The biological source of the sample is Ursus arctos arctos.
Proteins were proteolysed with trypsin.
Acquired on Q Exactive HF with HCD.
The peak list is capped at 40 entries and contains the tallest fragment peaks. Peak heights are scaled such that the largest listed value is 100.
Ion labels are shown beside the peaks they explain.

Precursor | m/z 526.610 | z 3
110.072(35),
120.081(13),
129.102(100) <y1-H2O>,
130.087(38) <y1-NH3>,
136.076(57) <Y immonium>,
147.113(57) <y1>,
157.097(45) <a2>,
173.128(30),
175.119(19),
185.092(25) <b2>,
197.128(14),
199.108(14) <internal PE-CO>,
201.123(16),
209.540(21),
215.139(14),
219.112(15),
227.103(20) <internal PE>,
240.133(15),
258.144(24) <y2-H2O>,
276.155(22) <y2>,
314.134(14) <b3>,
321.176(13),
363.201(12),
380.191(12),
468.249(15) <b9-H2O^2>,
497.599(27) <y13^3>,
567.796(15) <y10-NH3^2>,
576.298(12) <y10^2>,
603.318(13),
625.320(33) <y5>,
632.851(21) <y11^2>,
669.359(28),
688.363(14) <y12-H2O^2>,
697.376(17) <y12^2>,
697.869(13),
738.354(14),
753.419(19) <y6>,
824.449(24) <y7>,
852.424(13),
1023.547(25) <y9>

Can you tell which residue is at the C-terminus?
Lysine [K].

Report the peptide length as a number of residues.
Length: 14 residues.

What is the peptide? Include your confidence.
{"SPELQAQAKSYVEK": "99%"}